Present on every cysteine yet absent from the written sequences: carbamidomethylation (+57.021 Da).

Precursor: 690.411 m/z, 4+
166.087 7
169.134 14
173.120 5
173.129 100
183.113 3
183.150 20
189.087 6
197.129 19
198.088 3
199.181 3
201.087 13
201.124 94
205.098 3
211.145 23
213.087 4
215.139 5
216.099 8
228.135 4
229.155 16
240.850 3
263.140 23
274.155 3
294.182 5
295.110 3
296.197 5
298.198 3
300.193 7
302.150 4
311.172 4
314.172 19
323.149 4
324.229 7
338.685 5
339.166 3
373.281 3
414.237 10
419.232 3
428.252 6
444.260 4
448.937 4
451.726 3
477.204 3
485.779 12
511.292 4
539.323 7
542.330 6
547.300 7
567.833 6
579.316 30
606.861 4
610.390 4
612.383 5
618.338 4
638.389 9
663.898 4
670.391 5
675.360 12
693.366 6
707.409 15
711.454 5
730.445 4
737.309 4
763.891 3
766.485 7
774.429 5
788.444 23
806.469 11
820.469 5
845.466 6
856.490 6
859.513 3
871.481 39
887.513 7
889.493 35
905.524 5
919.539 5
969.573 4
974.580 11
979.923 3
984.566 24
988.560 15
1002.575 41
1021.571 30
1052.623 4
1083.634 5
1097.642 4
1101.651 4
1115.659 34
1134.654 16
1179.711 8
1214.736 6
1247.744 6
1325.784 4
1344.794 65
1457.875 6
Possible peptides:
- TVVPVVGGHAGITIIPLLSQVKPSTKF [99%]
Elemental formula: C129H216N32O34; Monoisotopic mass: 2757.6157 Da; Source protein: Malate dehydrogenase, mitochondrial (mdh-2, O02640); Residues: 196-222; Organism: Caenorhabditis elegans; Precursor neutral mass: 2757.615 Da; Residues the ladder does not order: T1-V2, P4-H9, A10-I14, S19-V21, P23-T25
Ion assignments:
y1 166.087
a2 173.129
b2-H2O 183.113
b2 201.124
y2 294.182
int VVP 296.197
b3 300.193
int GGHA 323.149
int IIP 324.229
int KPST 414.237
int LSQV 428.252
y12^3+ 448.937
y9^2+ 511.292
int PLLSQ 539.323
int PVVGGH 547.300
y10^2+ 567.833
y5 579.316
y18^3+ 638.389
y12-H2O^2+ 663.898
y6 707.409
y9 1021.571
y10 1134.654
y11 1247.744
y12 1344.794
y13 1457.875

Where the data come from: The analysed material came from Caenorhabditis elegans. Cleavage enzyme: chymotrypsin.